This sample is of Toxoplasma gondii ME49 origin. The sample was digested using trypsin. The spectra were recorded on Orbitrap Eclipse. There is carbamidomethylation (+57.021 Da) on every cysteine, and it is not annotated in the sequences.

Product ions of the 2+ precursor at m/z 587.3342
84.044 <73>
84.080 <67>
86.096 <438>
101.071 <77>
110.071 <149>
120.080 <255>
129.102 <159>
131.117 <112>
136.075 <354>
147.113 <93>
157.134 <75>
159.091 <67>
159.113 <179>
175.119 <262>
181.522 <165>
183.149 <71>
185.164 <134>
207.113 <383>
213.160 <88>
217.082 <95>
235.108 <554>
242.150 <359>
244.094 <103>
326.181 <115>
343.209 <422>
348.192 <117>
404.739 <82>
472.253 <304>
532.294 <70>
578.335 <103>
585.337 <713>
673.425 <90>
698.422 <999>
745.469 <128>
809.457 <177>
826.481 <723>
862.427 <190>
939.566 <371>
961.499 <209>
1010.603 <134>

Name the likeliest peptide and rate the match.
1. YALQLLEPAR (very strong)

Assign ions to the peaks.
  698.422 y6
  826.481 y7
  585.337 y5
  235.108 b2
  86.096 imm(L/I)
  343.209 y3
  207.113 a2
  939.566 y8
  242.150 int LQ
  136.075 imm(Y)
  472.253 y4
  175.119 y1
  809.457 y7-17
  1010.603 y9
  348.192 b3
  326.181 y3-17
  578.335 prec-18^2
  404.739 y7-18^2
  101.071 imm(Q)
  84.044 imm(E-18)

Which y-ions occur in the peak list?
y1, y3, y4, y5, y6, y7, y8 and y9.